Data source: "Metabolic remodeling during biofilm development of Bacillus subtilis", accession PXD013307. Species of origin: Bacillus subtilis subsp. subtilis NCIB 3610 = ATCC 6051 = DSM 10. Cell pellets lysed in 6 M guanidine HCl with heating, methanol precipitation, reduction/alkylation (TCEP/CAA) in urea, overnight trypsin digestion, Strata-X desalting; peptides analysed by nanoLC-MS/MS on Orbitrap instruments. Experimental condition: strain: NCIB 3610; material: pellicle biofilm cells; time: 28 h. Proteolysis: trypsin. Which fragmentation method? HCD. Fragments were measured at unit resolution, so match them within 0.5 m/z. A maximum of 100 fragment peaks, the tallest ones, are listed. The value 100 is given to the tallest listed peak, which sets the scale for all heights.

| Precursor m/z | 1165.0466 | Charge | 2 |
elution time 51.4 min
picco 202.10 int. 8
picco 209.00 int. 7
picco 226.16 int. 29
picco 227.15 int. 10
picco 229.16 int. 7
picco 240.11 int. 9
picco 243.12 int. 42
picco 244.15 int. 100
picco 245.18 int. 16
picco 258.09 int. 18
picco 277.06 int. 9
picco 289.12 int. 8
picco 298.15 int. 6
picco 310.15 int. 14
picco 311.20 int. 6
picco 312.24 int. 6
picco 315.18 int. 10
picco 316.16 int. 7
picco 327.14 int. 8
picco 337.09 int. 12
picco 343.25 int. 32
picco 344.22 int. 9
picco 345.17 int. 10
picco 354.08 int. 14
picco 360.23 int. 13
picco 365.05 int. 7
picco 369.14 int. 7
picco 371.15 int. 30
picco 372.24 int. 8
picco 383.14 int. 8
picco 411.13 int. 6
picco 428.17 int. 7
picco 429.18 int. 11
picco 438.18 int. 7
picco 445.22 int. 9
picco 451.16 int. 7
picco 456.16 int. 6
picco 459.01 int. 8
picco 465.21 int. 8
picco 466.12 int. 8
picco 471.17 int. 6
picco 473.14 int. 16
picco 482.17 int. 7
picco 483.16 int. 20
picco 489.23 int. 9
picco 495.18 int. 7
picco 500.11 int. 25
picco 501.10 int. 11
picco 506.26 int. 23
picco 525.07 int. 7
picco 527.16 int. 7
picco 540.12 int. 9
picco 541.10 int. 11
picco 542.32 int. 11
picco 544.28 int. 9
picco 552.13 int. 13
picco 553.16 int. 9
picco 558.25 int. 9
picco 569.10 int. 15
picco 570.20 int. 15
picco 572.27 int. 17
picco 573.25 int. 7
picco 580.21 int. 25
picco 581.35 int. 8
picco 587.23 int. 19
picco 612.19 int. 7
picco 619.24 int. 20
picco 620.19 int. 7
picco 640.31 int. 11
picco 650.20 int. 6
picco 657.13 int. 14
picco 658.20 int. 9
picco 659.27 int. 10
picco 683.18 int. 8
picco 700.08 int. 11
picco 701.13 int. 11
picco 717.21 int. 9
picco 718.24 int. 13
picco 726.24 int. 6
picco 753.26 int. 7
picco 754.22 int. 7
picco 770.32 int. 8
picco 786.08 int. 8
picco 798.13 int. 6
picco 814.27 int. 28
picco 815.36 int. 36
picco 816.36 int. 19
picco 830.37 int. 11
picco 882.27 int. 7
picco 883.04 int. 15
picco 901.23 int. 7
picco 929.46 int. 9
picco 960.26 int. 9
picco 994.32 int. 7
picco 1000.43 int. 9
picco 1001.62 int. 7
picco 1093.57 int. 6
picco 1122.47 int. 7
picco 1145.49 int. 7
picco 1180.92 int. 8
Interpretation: NQQESMFEGDYANPVLYVPK
Posterior probability: 99%
Next best: none
PTMs: none | Elemental formula: C104H153N25O34S | Monoisotopic mass: 2328.0732 Da | Precursor mass error: +2.3 ppm | Intensity explained: 40% | Protein match: Uncharacterized ABC transporter permease YvrN (yvrN, P46324) | Location: 195-214 | Observed mass: 2328.079 Da | Residues the ladder does not order: N1-Q2, F7-E8, G9-Y11, P14-V15, P19-K20
Fragment annotation: 226.16 = y2-18 or b2-17, 243.12 = b2, 244.15 = y2, 343.25 = y3, 354.08 = b3-17, 371.15 = b3, 372.24 = b3 iso1, 482.17 = b4-18, 483.16 = b4-17, 489.23 = y4-17, 500.11 = b4, 501.10 = b4 iso1, 506.26 = y4, 587.23 = b5, 619.24 = y5, 620.19 = y5 iso1, 718.24 = b6, 815.36 = y7, 816.36 = y7 iso1, 929.46 = y8, 994.32 = b8, 1000.43 = y9